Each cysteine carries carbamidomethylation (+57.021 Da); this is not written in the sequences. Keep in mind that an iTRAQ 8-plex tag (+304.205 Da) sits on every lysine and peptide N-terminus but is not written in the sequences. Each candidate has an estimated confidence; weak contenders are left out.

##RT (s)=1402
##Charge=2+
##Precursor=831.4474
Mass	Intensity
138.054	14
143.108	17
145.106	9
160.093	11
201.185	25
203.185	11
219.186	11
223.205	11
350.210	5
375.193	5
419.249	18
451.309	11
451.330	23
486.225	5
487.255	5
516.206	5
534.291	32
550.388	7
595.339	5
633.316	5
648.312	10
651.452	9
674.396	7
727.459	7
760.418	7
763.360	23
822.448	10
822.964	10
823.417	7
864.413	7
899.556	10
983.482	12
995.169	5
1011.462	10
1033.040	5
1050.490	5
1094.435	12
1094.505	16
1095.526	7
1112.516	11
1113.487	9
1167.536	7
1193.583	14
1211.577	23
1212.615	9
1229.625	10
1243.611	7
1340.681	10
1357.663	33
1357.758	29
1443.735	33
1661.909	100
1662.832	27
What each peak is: 419.249 (b1+), 534.291 (b2+), 550.388 (y2+), 763.360 (b4+), 822.448 (precursor-H2O++), 864.413 (b5+), 899.556 (y5+), 983.482 (a6+), 1011.462 (b6+), 1094.505 (b7-H2O+), 1112.516 (b7+), 1193.583 (b8-H2O+), 1211.577 (b8+), 1661.909 (precursor+)
Putative IDs:
  NDNDTFTVK - 99%
Mods: only the fixed ones
Formula: C58[13C]14H116N18[15N]2O24
Monoisotopic mass: 1660.8882 Da
Intensity explained: 40%
Bond coverage: 7 of 8
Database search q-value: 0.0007
Precursor neutral mass: 1660.880 Da
Residues the ladder does not order: N3-D4

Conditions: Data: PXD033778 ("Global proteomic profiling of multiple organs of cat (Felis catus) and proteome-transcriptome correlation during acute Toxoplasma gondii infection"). Taxonomy: Felis catus. The sample: time: 7 days post-infection. Proteins were subjected to digestion with trypsin. These spectra were measured on TripleTOF 5600.